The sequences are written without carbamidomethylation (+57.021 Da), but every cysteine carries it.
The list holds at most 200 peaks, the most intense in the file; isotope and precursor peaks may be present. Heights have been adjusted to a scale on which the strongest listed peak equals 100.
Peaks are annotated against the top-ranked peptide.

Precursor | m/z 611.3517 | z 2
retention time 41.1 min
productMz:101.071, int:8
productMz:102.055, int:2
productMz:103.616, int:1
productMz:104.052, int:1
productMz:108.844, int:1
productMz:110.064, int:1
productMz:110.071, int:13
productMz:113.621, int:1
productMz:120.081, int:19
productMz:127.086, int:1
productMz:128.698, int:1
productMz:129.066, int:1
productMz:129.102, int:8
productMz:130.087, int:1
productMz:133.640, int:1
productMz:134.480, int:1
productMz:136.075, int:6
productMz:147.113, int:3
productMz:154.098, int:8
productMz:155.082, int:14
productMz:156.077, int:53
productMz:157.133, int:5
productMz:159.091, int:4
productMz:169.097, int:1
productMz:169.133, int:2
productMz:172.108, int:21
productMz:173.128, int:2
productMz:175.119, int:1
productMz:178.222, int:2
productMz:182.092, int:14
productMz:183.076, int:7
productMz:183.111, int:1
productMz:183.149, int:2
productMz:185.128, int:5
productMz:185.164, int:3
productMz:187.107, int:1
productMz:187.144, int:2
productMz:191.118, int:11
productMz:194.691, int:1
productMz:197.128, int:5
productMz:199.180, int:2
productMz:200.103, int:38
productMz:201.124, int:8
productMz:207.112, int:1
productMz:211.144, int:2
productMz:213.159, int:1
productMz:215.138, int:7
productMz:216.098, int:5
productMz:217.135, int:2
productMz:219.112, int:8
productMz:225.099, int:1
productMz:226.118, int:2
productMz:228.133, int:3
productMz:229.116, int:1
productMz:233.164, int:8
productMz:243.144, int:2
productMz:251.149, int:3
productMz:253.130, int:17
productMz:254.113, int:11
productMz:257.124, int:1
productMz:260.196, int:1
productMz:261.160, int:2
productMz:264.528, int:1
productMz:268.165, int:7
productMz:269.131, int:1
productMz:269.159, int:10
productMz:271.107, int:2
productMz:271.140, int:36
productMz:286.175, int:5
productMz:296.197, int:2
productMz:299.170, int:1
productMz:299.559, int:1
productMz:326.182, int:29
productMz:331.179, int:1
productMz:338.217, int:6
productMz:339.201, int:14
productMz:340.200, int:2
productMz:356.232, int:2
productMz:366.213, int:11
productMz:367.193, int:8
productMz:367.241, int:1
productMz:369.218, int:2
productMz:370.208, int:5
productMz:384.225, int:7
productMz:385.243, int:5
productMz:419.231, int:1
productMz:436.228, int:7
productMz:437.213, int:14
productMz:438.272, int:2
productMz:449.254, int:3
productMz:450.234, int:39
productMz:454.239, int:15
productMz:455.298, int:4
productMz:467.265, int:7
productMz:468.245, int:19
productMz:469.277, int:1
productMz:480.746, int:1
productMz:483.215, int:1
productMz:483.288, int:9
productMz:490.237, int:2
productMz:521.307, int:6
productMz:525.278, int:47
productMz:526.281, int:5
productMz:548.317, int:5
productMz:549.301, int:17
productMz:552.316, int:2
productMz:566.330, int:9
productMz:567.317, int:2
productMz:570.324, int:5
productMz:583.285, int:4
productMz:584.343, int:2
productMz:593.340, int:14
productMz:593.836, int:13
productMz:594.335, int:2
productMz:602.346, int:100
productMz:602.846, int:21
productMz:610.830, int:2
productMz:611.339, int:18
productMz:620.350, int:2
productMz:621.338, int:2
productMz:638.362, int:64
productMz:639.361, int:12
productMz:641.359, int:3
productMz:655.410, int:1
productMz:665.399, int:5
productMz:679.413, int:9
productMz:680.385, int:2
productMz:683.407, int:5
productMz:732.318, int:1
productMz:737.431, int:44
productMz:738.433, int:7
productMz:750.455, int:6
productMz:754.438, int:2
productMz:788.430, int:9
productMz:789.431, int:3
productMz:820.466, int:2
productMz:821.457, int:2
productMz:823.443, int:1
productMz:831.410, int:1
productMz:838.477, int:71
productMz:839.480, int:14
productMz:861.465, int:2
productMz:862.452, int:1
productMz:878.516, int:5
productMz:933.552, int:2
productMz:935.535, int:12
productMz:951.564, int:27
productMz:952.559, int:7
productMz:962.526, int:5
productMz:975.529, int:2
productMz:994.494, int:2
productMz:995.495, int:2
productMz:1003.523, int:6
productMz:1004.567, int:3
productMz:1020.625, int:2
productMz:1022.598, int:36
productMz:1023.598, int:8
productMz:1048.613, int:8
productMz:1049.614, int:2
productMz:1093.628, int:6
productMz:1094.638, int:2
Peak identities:
156.08  y_1
269.16  y_2
326.18  y_3
454.24  y_4
525.28  y_5
638.36  y_6
737.43  y_7
369.22  y_7++
838.48  y_8
951.56  y_9
1022.60  y_10
1093.63  y_11
200.10  b_2
271.14  b_3
384.23  b_4
584.34  b_6
251.15  y_2-H2O
436.23  y_4-H2O
437.21  y_4-NH3
621.34  y_6-NH3
820.47  y_8-H2O
821.46  y_8-NH3
933.55  y_9-H2O
182.09  b_2-H2O
183.08  b_2-NH3
253.13  b_3-H2O
254.11  b_3-NH3
366.21  b_4-H2O
467.27  b_5-H2O
468.25  b_5-NH3
566.33  b_6-H2O
567.32  b_6-NH3
679.41  b_7-H2O
750.46  b_8-H2O
878.52  b_9-H2O
935.54  b_10-H2O
1048.61  b_11-H2O
101.07  a_1
172.11  a_2
243.14  a_3
356.23  a_4
602.35  precursor-H2O++
157.13  internal AL-CO
173.13  internal TV-CO
183.11  internal TV-H2O
185.13  internal AL
185.16  internal VL-CO
187.14  internal LT-CO
197.13  internal LT-H2O
201.12  internal TV
213.16  internal VL
215.14  internal LT
257.12  internal AQG
268.17  internal ALT-H2O
286.18  internal ALT
299.17  internal QGL
370.21  internal LAQG
385.24  internal ALTV
110.07  immonium H
526.28  y_5 isotope
602.85  precursor-H2O++ isotope
639.36  y_6 isotope
738.43  y_7 isotope
839.48  y_8 isotope
952.56  y_9 isotope
1023.60  y_10 isotope
1049.61  b_11-H2O isotope
1094.64  y_11 isotope
Top candidate: QAALTVLAQGLH, confident
Formula: C54H92N16O16 | Calculated monoisotopic mass: 1220.6877 Da | Share of listed intensity explained: 71% | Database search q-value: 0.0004 | Specificity: one end was not made by the enzyme

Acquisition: Sample details: run type: standard; material: synthetic tryptic peptide pool. Peptides were fragmented with HCD and the spectra were recorded on Orbitrap Fusion ETD. The peptides are synthetic standards.